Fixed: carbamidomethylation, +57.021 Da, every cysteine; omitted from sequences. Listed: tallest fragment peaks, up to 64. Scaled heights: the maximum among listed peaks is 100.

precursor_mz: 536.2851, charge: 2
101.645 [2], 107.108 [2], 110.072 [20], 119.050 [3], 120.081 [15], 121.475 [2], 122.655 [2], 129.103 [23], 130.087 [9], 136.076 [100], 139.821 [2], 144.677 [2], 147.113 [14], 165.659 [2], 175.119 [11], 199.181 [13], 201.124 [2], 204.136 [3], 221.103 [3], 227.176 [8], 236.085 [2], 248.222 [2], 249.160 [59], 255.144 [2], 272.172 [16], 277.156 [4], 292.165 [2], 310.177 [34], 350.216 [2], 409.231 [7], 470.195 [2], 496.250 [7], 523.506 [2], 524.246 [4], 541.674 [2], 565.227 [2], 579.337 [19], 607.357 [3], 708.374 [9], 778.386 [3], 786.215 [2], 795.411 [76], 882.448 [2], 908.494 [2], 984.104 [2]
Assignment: YISEGLHPR
Estimated probability: 99%
Other possibilities: -
Modifications: none | Calculated mass: 1070.5509 Da | Share of listed intensity explained: 66% | Bonds covered: 7 of 8 | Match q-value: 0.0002 | Protein: T-complex protein 1 subunit zeta (NCU09709, Q7S2R7) | Position in protein: 109-117 | Species: Neurospora crassa | Observed mass: 1070.556 Da | Order not shown by the fragments: G5-L6
Assigned peaks:
y1: 175.119
y2: 272.172
y3: 409.231
y5: 579.337
y6: 708.374
y7: 795.411
y8: 908.494
b2: 277.156
y2-NH3: 255.144
y7-NH3: 778.386
a2: 249.160
int IS: 201.124
imm(H): 110.072
imm(Y): 136.076

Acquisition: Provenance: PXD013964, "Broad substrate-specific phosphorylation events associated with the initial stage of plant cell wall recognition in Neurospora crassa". Species sampled: Neurospora crassa. Conditions of this sample: strain: FGSC 2489; genotype: wild type; medium: Vogel's salts, pre-grown on 2% sucrose; treatment: D-galacturonic acid + L-rhamnose; dose: 1 mM each; time: 2 minute. The enzyme used for digestion was trypsin. Instrument of acquisition: Q Exactive.